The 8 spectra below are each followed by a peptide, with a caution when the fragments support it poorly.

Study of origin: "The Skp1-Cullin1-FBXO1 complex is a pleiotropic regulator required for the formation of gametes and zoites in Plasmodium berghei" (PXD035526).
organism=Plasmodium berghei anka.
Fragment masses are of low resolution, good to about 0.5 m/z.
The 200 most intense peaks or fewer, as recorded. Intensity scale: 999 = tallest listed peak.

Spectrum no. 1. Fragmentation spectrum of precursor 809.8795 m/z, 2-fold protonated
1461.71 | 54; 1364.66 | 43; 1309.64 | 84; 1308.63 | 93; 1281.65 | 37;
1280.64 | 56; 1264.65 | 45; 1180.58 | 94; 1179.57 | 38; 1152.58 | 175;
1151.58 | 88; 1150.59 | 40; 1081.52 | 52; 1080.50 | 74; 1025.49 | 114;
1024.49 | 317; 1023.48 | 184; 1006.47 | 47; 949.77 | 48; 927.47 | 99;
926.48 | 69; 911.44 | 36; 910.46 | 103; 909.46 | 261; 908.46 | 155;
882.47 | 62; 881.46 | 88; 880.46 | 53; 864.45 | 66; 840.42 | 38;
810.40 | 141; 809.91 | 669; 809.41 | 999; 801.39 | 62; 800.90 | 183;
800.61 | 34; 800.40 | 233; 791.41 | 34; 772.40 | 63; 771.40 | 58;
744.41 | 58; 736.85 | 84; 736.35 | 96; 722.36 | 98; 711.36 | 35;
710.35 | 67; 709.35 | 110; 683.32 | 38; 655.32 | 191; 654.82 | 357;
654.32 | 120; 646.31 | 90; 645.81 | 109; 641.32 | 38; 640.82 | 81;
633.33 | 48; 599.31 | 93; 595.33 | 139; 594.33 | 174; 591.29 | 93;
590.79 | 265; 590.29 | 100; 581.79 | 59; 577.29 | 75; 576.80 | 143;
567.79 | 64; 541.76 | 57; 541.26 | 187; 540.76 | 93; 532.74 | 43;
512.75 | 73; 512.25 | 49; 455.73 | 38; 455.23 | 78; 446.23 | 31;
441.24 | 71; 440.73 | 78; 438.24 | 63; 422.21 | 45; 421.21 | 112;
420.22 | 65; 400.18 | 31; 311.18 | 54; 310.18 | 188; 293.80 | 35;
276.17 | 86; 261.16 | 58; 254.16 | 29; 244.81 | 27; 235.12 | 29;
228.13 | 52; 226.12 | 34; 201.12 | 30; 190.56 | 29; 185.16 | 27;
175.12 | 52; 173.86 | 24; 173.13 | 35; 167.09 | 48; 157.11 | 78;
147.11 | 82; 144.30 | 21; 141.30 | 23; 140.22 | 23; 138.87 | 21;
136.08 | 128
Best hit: T[Phospho]QDIGNTKEYLQ[Deamidated]K, 0.65 / T[Phospho]QDIGNTKEYLQK isolated at M+1, 0.25
Deamidation and a 13C precursor both add about 1 Da.
Fragment ions, taking the likeliest candidate: 1024.49 = y8 | 655.32 = y11²⁺ | 310.18 = b2 | 541.26 = y9²⁺ | 800.90 = precursor-H2O²⁺ | 136.08 = imm(Y) | 1025.49 = y8 M+1 | 421.21 = b8-H3PO4²⁺ | 709.35 = b6 | 276.17 = y2 | 147.11 = y1 | 577.29 = b5-H2O | 840.42 = b8-H3PO4

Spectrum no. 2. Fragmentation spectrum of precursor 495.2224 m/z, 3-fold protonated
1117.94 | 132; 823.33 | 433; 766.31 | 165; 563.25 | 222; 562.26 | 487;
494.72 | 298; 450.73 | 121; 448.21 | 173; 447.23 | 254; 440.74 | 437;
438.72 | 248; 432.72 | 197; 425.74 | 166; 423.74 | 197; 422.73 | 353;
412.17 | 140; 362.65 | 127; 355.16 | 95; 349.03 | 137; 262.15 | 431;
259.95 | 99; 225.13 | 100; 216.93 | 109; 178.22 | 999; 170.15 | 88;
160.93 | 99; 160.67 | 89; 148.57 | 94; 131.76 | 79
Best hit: no reliable match

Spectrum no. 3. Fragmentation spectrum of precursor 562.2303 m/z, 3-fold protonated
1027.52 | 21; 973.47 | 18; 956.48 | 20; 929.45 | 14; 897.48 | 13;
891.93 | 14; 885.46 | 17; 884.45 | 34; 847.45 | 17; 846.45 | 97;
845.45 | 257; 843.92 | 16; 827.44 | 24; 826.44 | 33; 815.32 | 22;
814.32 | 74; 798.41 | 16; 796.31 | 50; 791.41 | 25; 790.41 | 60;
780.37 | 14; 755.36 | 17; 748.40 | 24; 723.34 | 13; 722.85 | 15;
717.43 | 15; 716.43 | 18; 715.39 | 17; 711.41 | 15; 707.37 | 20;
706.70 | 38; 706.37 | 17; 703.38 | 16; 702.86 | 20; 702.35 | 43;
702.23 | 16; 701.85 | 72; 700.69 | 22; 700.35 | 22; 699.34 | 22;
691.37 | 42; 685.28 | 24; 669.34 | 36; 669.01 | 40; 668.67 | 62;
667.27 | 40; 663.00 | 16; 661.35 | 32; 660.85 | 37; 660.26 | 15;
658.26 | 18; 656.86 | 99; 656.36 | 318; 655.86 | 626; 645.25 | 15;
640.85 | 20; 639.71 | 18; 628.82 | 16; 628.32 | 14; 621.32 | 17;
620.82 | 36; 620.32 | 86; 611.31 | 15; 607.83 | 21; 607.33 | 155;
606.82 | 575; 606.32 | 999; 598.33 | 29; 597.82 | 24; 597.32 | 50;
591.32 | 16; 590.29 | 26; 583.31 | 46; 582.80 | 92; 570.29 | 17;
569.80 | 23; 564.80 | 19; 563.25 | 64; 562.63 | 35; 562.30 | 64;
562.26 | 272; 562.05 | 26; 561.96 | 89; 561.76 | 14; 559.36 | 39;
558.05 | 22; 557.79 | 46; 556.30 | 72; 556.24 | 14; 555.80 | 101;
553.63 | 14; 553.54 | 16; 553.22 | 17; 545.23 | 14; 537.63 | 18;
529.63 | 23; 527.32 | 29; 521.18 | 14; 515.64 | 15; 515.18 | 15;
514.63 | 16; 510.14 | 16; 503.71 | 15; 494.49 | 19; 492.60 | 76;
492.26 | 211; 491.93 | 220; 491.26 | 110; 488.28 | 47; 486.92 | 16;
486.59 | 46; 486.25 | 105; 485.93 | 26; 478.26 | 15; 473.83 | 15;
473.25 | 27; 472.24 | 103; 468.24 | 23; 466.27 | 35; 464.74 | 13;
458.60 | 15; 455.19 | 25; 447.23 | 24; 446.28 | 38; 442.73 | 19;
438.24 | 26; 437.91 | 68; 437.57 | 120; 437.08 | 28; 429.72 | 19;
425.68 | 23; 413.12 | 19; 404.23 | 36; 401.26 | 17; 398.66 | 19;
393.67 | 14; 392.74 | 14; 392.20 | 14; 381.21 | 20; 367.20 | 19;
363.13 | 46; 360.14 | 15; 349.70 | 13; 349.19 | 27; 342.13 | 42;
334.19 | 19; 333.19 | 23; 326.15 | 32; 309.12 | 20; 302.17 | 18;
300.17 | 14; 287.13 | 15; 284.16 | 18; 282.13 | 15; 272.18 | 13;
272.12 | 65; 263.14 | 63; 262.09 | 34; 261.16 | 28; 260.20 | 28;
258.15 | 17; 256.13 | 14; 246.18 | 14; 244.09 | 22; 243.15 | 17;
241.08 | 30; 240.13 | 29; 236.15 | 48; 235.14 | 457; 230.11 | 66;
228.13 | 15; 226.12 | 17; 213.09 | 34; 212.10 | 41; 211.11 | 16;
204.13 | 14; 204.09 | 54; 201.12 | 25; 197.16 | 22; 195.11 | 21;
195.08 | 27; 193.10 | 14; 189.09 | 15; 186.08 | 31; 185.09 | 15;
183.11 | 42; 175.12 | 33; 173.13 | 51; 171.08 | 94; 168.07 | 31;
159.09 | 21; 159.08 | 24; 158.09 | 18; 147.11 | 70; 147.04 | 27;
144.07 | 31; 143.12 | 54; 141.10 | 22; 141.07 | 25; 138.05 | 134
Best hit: EYM[Oxidation]TNSGSN[Deamidated]KT[Phospho]VEK, 0.75 / EYM[Oxidation]TNSGS[Phospho]N[Deamidated]KTVEK, 0.05 / EYM[Oxidation]TN[Deamidated]SGSNKT[Phospho]VEK, 0.05
Same sequence; the site is what is uncertain.
Fragment ions, taking the likeliest candidate: 655.86 = b11²⁺ | 606.82 = b11-H3PO4²⁺ | 845.45 = y8-H3PO4 | 492.26 = b9-H2O²⁺ | 472.24 = y8²⁺ | 846.45 = y8-H3PO4 M+1 | 147.11 = y1

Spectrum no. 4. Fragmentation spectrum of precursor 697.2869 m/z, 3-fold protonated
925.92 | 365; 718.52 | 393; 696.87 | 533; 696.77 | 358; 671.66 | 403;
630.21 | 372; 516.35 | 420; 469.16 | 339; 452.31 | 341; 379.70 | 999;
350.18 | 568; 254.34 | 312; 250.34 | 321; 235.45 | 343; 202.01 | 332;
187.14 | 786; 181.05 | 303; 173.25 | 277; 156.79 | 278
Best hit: unknown

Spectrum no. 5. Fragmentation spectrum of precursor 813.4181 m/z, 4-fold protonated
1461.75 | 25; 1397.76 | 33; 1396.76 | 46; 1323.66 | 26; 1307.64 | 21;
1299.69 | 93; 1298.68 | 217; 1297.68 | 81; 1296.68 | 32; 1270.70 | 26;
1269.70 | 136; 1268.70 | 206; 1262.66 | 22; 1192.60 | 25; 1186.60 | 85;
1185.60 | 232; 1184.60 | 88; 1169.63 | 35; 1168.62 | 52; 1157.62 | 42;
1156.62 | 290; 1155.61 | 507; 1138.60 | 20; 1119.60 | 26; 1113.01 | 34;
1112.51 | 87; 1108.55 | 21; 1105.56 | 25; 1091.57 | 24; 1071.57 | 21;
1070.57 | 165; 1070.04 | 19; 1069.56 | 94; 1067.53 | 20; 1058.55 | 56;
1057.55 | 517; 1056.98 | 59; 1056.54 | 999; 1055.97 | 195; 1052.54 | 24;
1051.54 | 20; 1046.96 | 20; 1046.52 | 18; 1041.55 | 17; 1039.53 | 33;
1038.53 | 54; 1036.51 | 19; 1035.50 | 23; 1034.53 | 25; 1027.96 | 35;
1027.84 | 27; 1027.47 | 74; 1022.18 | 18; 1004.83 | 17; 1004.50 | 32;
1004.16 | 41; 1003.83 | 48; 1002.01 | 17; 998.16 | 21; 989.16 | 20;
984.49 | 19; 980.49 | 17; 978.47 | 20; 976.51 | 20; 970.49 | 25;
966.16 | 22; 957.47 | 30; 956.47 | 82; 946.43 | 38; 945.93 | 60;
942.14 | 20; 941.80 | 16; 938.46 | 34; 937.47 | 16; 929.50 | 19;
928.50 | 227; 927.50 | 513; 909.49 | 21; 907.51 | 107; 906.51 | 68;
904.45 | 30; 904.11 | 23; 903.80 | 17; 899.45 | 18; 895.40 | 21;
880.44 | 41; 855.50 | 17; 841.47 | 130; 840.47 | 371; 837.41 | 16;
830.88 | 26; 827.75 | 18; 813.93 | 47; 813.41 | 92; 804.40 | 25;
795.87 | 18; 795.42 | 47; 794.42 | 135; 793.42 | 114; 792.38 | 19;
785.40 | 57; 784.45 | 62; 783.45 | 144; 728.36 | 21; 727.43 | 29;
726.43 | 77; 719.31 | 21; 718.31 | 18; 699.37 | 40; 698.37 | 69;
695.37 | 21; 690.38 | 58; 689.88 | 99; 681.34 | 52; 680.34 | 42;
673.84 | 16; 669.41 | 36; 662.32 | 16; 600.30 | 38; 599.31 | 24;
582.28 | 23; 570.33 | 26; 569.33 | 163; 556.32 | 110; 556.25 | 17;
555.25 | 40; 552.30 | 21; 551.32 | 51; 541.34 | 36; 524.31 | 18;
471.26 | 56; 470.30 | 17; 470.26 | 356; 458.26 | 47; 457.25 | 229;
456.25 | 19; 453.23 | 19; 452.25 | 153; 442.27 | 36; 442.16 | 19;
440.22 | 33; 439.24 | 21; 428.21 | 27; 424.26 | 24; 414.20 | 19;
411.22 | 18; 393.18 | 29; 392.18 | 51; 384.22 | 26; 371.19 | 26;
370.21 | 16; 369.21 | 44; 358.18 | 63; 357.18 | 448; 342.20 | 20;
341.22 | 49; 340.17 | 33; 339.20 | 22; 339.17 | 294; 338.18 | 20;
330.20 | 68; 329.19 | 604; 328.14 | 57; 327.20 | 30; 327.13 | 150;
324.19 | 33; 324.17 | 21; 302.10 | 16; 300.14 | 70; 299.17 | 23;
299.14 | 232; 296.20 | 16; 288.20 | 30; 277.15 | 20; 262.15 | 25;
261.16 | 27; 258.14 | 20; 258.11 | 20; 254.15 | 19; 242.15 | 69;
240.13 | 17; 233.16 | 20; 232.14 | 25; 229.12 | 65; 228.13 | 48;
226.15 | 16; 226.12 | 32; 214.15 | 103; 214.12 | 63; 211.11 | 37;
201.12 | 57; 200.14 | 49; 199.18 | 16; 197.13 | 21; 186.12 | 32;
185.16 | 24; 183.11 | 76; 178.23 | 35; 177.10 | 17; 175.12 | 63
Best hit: no peptide assigned

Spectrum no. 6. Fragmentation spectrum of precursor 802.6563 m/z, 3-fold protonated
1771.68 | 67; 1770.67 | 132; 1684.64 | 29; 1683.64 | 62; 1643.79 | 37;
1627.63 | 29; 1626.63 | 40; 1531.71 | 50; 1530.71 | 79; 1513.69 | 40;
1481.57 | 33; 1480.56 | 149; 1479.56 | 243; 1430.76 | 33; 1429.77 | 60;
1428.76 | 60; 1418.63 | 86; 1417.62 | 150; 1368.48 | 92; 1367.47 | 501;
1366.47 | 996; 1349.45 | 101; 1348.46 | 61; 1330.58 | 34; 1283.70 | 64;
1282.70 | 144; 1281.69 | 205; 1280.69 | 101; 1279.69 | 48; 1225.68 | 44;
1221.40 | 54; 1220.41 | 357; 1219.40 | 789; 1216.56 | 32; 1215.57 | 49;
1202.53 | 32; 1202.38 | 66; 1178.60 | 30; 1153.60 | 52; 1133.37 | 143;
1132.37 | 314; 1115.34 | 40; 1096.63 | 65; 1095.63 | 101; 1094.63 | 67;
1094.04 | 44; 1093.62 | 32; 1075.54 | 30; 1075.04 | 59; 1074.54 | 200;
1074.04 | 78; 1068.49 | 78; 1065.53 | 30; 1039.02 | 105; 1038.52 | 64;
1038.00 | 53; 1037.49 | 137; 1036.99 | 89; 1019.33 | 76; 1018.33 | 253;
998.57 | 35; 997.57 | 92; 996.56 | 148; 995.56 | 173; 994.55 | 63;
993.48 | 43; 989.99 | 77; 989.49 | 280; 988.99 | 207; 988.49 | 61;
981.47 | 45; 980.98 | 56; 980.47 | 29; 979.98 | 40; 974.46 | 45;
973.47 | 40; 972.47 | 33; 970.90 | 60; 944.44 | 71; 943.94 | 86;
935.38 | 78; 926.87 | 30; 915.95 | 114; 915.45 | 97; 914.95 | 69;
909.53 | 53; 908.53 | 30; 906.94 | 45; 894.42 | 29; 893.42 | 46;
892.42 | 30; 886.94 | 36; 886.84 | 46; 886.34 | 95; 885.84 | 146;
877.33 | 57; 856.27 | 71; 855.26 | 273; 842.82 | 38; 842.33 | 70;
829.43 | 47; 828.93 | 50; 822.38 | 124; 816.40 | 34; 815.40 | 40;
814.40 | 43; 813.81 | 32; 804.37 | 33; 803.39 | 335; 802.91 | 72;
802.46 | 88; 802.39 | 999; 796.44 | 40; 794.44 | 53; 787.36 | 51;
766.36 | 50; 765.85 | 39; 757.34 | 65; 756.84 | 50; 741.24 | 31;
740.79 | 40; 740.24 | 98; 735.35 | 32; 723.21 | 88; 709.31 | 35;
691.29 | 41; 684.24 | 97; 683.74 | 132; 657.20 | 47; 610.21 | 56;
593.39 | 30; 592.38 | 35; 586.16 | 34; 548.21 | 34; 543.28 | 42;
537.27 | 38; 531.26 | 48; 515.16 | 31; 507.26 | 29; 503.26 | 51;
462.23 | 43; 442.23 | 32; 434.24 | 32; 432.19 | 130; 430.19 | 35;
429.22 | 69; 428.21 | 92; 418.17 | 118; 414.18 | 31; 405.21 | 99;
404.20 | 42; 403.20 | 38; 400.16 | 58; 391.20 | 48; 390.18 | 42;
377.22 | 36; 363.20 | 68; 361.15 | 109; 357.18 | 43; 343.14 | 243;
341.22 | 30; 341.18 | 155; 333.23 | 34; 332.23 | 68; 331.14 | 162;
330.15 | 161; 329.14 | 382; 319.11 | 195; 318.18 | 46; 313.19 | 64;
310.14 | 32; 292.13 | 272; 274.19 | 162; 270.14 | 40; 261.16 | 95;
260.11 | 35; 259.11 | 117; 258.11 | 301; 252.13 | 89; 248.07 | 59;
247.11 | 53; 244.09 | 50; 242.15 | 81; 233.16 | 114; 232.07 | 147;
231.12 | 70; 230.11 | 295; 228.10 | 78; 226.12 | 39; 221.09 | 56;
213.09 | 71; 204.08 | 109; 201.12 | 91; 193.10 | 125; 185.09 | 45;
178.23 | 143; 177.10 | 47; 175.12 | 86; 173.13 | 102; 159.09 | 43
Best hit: unidentified

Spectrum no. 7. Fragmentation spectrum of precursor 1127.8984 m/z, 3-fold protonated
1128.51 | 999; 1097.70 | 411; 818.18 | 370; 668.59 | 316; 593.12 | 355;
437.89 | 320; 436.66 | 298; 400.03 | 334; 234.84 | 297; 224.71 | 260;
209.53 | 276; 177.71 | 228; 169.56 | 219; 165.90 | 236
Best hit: not identified

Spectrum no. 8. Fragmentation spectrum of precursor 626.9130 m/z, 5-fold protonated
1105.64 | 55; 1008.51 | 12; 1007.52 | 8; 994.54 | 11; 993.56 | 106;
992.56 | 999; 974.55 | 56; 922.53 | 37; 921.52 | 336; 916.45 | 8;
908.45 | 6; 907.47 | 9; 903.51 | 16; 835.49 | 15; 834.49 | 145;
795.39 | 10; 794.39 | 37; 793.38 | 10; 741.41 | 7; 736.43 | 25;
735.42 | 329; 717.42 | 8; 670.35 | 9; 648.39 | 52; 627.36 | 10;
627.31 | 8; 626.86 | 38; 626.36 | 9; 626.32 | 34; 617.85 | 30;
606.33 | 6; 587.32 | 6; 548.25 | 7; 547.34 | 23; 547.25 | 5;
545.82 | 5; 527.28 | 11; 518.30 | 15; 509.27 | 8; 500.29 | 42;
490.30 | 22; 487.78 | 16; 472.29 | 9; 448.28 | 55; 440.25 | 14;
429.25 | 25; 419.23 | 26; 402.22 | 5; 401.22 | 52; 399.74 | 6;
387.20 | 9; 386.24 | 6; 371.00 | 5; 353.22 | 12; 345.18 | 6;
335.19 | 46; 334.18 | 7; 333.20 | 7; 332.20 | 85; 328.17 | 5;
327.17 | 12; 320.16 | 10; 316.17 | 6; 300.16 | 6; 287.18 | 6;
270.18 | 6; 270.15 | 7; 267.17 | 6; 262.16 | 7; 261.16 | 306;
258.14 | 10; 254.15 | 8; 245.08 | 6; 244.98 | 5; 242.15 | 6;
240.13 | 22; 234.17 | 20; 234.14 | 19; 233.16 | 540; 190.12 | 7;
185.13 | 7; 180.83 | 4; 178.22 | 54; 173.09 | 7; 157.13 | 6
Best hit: unidentified